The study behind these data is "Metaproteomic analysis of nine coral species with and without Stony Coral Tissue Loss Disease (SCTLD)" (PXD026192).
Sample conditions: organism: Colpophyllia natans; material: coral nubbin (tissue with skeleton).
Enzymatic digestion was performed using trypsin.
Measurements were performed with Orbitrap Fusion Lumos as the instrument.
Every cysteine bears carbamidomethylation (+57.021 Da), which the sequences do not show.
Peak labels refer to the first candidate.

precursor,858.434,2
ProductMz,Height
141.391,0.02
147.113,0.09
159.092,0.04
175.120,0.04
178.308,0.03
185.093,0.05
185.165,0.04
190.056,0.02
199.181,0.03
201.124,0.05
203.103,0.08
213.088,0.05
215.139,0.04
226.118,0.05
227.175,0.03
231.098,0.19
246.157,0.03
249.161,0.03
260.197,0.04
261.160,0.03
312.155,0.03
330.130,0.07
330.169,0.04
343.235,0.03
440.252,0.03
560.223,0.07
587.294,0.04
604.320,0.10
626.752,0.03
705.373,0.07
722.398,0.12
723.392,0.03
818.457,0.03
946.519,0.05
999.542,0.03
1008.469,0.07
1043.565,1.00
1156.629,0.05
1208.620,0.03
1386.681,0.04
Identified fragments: y1 175.120, y5 604.320, y6 705.373, y7 818.457, y9 946.519, y10 1043.565, y11 1156.629, y13 1386.681, b2 231.098, b3 330.169, b5 560.223, y5-NH3 587.294, b2-H2O 213.088, b3-H2O 312.155, a2 203.103, internal LT 215.139, internal PGA 226.118, internal VDD 330.130, internal PGALT 440.252
Suggested sequence: TEVDDIPGALTPFQGR
Match confidence: 99%
Modifications: none
Explained intensity: 70%
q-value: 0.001
Observed mass: 1714.853 Da